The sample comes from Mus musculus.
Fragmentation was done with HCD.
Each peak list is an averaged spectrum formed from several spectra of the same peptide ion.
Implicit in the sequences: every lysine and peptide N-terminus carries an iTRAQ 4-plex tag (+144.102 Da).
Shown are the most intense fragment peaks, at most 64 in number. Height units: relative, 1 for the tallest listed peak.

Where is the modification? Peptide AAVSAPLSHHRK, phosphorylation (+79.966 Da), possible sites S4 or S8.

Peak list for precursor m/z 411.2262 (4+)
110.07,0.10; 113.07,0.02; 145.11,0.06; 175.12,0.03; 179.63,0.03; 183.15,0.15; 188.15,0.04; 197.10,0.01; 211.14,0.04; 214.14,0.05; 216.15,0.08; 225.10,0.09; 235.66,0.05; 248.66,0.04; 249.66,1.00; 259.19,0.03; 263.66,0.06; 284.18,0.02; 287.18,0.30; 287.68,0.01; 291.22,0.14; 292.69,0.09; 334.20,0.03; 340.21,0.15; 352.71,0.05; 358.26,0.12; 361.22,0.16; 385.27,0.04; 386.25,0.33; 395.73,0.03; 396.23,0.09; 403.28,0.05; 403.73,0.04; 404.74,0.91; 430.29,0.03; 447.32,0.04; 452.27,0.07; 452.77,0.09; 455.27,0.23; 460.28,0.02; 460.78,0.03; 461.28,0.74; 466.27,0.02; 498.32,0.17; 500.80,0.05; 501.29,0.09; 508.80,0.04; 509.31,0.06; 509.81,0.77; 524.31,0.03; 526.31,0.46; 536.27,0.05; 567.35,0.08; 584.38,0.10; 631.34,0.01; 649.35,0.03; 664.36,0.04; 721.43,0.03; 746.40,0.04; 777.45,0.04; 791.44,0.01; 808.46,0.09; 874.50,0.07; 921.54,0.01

The modification lies on S4, hence AAVS(ph)APLSHHRK. Checked against y5++ at 404.74, y6++ at 461.28 and y7++ at 509.81: S4 fits, no fit for S8.

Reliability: very high
Ions assigned: y1 (291.22), y2 (447.32), y3 (584.38), y3++ (292.69), y4 (721.43), y4++ (361.22), y5 (808.46), y5++ (404.74), y6 (921.54), y6++ (461.28), y7++ (509.81), y7+++ (340.21), b1 (216.15), b2 (287.18), b3 (386.25), y2-NH3 (430.29), y3-NH3 (567.35), y3-NH3++ (284.18), y4-NH3++ (352.71), y5-NH3 (791.44), y5-H2O++ (395.73), y5-NH3++ (396.23), y6-H2O++ (452.27), y6-NH3++ (452.77), y7-H2O++ (500.80), y7-NH3++ (501.29), b4-H3PO4 (455.27), b5-H3PO4 (526.31), a1 (188.15), a2 (259.19), a3 (358.26), int(PL-CO) (183.15), int(SH-CO) (197.10), int(PL) (211.14), int(SH) (225.10), immonium H (110.07), cleaved tag (145.11)